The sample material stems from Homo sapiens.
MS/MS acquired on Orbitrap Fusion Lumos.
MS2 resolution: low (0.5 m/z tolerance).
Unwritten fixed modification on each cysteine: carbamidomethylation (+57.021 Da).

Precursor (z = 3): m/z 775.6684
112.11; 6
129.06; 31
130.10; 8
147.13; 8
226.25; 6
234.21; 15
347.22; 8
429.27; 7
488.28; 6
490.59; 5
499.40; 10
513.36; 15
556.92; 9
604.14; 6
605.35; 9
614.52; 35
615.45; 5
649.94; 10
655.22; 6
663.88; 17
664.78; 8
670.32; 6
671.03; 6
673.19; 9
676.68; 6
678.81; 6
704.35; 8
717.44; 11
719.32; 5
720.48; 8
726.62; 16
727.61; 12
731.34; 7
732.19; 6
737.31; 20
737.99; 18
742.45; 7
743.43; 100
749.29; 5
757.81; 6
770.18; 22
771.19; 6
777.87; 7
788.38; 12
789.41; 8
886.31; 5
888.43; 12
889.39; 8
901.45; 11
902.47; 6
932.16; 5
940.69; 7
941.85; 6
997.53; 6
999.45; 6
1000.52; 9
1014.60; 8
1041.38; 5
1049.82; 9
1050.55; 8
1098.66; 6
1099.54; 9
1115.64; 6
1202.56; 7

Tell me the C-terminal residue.
K, that is, lysine.

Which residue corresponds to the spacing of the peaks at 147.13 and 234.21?
The residue mass of serine (S) is 87.03, which matches the gap of 87.08.

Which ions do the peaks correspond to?
* 129.06 = y1-18
* 147.13 = y1
* 234.21 = y2
* 347.22 = y3
* 429.27 = b4
* 513.36 = b9^2+
* 556.92 = b10^2+
* 604.14 = y5
* 605.35 = b11-18^2+
* 614.52 = b11^2+
* 663.88 = b12^2+
* 670.32 = y12-98^2+
* 673.19 = y6-98
* 719.32 = y12^2+
* 720.48 = b13^2+
* 731.34 = a7
* 743.43 = parent-98^3+
* 777.87 = b14^2+
* 788.38 = y7-98
* 789.41 = y7-98 M+1
* 886.31 = y7
* 888.43 = b8
* 889.39 = b8 M+1
* 901.45 = y8-98
* 902.47 = y8-98 M+1
* 999.45 = y8
* 1000.52 = y9-98
* 1014.60 = y18-98^2+
* 1115.64 = y10-98
* 1202.56 = y11-98

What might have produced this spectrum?
KANDESNEHSDVIDS[+79.9663]QELSK (99%)